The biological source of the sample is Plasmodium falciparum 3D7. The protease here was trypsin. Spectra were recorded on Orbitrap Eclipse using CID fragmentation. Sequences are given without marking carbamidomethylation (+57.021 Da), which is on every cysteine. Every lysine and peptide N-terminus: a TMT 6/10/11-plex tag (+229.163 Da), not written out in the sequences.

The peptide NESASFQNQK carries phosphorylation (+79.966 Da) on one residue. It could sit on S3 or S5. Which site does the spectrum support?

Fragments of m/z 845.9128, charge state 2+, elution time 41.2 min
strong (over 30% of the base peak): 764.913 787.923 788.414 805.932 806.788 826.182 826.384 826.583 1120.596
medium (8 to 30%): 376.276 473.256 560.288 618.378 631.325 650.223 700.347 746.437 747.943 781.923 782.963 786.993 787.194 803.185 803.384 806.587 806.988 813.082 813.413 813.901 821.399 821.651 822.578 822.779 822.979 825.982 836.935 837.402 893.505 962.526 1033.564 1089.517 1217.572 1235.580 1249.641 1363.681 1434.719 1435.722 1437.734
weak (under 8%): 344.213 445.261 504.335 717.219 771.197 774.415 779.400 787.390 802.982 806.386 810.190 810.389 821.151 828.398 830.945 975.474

The modification is placed on S5, which gives NESAS[Phospho]FQNQK. Take b3 at 560.288 and b4 at 631.325: this evidence fits S5 and not S3.

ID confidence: 99%
Assigned peaks:
344.213  b1
376.276  y1
445.261  a2
473.256  b2
504.335  y2
560.288  b3
618.378  y3
631.325  b4
700.347  b5-H3PO4
746.437  y4
837.402  prec-NH3²⁺
893.505  y5
962.526  y6-H3PO4
975.474  b7-H3PO4
1033.564  y7-H3PO4
1089.517  b8-H3PO4
1120.596  y8-H3PO4
1217.572  b9-H3PO4
1249.641  y9-H3PO4